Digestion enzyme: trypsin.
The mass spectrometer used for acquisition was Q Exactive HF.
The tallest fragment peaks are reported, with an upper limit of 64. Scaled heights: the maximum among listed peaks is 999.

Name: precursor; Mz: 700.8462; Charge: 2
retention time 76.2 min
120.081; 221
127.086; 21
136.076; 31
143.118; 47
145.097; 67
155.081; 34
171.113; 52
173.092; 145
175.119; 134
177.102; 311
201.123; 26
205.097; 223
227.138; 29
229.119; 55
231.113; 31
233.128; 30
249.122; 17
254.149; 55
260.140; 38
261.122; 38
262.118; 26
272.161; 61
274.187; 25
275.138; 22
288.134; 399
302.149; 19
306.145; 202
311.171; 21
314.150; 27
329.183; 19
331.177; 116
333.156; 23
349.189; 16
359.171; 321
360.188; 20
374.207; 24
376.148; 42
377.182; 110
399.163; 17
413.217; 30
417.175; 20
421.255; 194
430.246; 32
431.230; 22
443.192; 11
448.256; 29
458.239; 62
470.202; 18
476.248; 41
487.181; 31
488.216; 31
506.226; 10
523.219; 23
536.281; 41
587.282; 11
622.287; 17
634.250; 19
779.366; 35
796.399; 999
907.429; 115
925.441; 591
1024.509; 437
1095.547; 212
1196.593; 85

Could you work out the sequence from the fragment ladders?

The precursor sits at m/z 700.8462 with charge 2+, so the neutral mass is 1399.678 Da.

Reading from the C-terminal end, the y series starts at water plus a proton (19.018):
y1 175.119: +156.101 = R
y2 274.187: +99.068 = V
y3 421.255: +147.068 = F
y4 536.281: +115.026 = D
y6 796.399: +260.118 = a gap that fits L/I + M(+15.99), or P + Y (order open)
y7 925.441: +129.042 = E
y8 1024.509: +99.068 = V
y9 1095.547: +71.038 = A
y10 1196.593: +101.046 = T
Step from the last y ion to MH+: 204.09 = a gap that fits F + G (order open)

b ions, from the N-terminus, starting at a proton (1.007):
b2 205.097: +204.090 = a gap that fits F + G (order open)
b3 306.145: +101.048 = T
b4 377.182: +71.037 = A
b5 476.248: +99.066 = V

From these steps alone: <204.090>TAVE<260.118>DFVR.

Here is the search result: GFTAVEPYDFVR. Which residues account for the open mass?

204.090 = GF (calculated 204.090)
260.118 = PY (calculated 260.116)
Total: 1399.677 Da calculated, 1399.678 Da from the precursor.

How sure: 99%
Marked peaks: 175.119 = y1; 274.187 = y2; 421.255 = y3; 536.281 = y4; 796.399 = y6; 925.441 = y7; 1024.509 = y8; 1095.547 = y9; 1196.593 = y10; 205.097 = b2; 306.145 = b3; 377.182 = b4; 476.248 = b5; 779.366 = y6-NH3; 907.429 = y7-H2O; 288.134 = b3-H2O; 359.171 = b4-H2O; 458.239 = b5-H2O; 587.282 = b6-H2O; 177.102 = a2; 349.189 = a4; 448.256 = a5; 143.118 = internal AV-CO; 145.097 = internal TA-CO; 155.081 = internal TA-H2O; 171.113 = internal AV; 173.092 = internal TA; 201.123 = internal VE-CO; 229.119 = internal VE; 231.113 = internal FT-H2O; 233.128 = internal PY-CO; 249.122 = internal FT; 254.149 = internal TAV-H2O; 261.122 = internal PY; 272.161 = internal TAV; 376.148 = internal PYD; 523.219 = internal PYDF; 622.287 = internal PYDFV; 120.081 = imm. F; 136.076 = imm. Y